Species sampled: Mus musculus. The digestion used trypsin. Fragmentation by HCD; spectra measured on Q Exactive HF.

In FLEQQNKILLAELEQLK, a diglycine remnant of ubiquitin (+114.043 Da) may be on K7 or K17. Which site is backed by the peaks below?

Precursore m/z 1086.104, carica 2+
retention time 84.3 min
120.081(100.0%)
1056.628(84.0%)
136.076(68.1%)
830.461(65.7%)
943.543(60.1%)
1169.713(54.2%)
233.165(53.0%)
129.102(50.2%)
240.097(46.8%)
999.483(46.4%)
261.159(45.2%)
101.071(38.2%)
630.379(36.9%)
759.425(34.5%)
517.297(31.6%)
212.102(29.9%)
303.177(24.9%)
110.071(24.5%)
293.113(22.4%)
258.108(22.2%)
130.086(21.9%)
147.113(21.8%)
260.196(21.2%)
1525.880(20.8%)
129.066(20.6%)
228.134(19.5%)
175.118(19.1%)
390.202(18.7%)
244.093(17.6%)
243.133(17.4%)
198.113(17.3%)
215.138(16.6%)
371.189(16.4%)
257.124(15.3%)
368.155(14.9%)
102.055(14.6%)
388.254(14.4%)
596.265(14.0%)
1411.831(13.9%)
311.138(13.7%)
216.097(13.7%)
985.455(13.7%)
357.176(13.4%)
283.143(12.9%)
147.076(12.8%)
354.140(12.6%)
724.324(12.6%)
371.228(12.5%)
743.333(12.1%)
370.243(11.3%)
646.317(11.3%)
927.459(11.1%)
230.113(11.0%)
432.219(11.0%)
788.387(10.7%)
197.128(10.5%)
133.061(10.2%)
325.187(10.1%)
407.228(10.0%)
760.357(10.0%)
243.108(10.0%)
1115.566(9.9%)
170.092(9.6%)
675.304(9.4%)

Judged by y7 at 830.461, y8 at 943.543 and y9 at 1056.628, the fit is to K7 and not to K17. K7 is the site: FLEQQNK[+114.0429]ILLAELEQLK.

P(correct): 90%
Fragment matches: 120.081 imm. F, 1056.628 y9, 830.461 y7, 943.543 y8, 1169.713 y10, 233.165 a2, 129.102 y1-H2O, 240.097 int EQ-H2O, 261.159 b2, 101.071 imm. Q, 630.379 y5, 759.425 y6, 517.297 y4, 258.108 int EQ, 130.086 y1-NH3, 147.113 y1, 260.196 y2, 1525.880 y12, 390.202 b3, 243.133 int LE, 215.138 int LE-CO, 371.189 int LEQ, 257.124 int QQ, 102.055 imm. E, 388.254 y3, 371.228 y3-NH3, 743.333 b6-NH3, 370.243 y3-H2O, 646.317 b5, 230.113 int EQ-CO, 760.357 b6, 243.108 int QN